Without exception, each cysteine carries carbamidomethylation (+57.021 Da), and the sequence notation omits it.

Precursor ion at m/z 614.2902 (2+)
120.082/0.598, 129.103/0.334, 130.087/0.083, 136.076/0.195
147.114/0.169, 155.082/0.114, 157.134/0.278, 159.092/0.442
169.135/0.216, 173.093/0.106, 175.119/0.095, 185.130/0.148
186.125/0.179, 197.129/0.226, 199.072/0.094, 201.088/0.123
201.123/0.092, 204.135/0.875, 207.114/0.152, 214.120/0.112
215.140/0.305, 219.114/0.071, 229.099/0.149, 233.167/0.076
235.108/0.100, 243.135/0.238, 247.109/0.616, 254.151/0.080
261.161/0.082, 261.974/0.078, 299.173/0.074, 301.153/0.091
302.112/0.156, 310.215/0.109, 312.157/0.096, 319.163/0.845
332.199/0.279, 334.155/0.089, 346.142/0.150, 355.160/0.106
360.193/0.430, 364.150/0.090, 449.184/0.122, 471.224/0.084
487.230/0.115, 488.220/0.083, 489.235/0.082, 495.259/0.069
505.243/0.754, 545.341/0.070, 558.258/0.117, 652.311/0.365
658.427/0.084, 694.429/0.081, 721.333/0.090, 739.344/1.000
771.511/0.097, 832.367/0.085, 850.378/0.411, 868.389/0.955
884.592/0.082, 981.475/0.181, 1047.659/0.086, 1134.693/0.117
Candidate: (fo)-FALESFWDGK
Est. probability: 90%
PTMs: formylation on the N-terminus | Molecular formula: C59H78N12O17 | Monoisotopic mass: 1226.5608 Da | Precursor mass error: +4.1 ppm | Matched intensity: 79% | Backbone bonds with an ion: 8 of 9 | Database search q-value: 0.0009
Assigned peaks: 147.114 -> y_1 | 204.135 -> y_2 | 319.163 -> y_3 | 505.243 -> y_4 | 652.311 -> y_5 | 739.344 -> y_6 | 868.389 -> y_7 | 981.475 -> y_8 | 247.109 -> b_2 | 360.193 -> b_3 | 489.235 -> b_4 | 129.103 -> y_1-H2O | 130.087 -> y_1-NH3 | 186.125 -> y_2-H2O | 301.153 -> y_3-H2O | 487.230 -> y_4-H2O | 488.220 -> y_4-NH3 | 721.333 -> y_6-H2O | 850.378 -> y_7-H2O | 229.099 -> b_2-H2O | 471.224 -> b_4-H2O | 558.258 -> b_5-H2O | 219.114 -> a_2 | 332.199 -> a_3 | 157.134 -> int AL-CO | 185.130 -> int AL | 207.114 -> int SF-CO | 215.140 -> int LE-CO | 235.108 -> int SF | 243.135 -> int LE | 334.155 -> int FW | 346.142 -> int ESF-H2O | 364.150 -> int ESF | 449.184 -> int FWD | 120.082 -> Imm-F | 159.092 -> Imm-W

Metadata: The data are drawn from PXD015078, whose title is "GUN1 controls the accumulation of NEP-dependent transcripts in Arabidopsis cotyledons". The sample originates from Arabidopsis thaliana. The sample: strain: Col-0; genotype: wild type; material: seedlings (cotyledons); treatment: none (no lincomycin); time: 6 days after sowing; extract: soluble protein fraction. The proteins were cleaved with trypsin. For these measurements the instrument was Q Exactive.